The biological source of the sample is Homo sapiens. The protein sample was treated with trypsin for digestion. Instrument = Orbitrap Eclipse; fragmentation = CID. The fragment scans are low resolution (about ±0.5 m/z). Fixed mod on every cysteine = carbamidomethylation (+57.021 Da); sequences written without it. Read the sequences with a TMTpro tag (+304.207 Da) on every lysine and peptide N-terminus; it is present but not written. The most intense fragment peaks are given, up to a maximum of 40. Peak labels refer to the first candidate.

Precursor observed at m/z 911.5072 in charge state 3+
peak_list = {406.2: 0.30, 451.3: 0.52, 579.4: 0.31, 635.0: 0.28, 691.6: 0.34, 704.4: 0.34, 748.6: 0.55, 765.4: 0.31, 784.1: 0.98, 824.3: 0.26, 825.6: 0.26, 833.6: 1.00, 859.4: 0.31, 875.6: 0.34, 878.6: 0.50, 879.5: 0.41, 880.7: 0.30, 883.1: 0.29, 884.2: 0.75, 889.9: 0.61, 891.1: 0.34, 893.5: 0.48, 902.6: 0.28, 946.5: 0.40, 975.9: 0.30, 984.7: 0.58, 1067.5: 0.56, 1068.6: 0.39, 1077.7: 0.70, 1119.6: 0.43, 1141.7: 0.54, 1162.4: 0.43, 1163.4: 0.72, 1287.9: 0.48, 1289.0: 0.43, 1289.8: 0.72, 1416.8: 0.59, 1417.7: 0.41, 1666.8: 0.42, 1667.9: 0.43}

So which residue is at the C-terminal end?
K = lysine.

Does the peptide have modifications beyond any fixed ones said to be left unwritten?
No, nothing to report.

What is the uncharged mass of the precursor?
Neutral mass = 3 × (m/z − 1.00728) = 2731.500 Da.

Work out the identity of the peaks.
451.3 is y1 +K; 579.4 is y2 +Q; 765.4 is y3 +W; 1067.5 is y6 +TSN; 635.0 is b5(2+); 691.6 is b6(2+) +L; 748.6 is b7(2+) +N; 784.1 is b8(2+) +A; 833.6 is b9(2+) +V; 884.2 is b10(2+) +T; 984.7 is b12(2+) +SN; 1077.7 is b13(2+) +W; 1141.7 is b14(2+) +Q; 824.3 is b9-H2O(2+); 406.2 is a1; 1068.6 is y6 isotope

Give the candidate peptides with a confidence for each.
EKWESLNAVTSNWQK
Estimated probability: 90%
Close rivals: none

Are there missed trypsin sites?
Cleavage was missed after K2, for a total of 1.

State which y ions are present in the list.
y1, y2, y3 and y6.

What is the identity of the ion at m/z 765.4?
The ion observed at m/z 765.4 is y3. It represents the last 3 residues (WQK), charge 1+.

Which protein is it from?
Utrophin (UTRN, P46939), residues 2670 to 2684.